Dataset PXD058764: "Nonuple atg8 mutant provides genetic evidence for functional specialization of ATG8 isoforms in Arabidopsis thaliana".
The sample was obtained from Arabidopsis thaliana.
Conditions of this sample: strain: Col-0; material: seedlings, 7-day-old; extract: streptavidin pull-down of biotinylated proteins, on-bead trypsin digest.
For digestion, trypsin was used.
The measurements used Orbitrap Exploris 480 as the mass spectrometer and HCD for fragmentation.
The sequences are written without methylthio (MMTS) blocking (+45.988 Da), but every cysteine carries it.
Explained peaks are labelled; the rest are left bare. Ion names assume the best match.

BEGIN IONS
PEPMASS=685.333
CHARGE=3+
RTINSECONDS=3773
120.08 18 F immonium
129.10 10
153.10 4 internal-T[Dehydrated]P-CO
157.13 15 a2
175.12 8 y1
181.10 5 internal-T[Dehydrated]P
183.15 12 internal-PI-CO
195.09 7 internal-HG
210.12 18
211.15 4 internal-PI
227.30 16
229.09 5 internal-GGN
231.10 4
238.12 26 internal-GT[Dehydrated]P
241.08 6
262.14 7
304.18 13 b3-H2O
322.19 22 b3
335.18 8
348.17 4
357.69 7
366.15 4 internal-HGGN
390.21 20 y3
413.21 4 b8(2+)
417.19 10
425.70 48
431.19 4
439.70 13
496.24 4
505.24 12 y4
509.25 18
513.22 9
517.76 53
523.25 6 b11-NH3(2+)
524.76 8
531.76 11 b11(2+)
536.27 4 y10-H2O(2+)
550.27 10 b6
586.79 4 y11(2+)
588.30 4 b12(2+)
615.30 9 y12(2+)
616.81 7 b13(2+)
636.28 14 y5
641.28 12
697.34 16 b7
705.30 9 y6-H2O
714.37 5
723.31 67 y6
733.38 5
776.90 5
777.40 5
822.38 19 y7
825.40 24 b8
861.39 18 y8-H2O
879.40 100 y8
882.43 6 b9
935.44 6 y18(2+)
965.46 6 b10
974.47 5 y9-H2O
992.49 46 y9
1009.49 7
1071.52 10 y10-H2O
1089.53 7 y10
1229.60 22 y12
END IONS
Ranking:
1. AIHGGNFQGT[Dehydrated]PIGVSMDNTR | 80%
Neutral mass: 2052.977 Da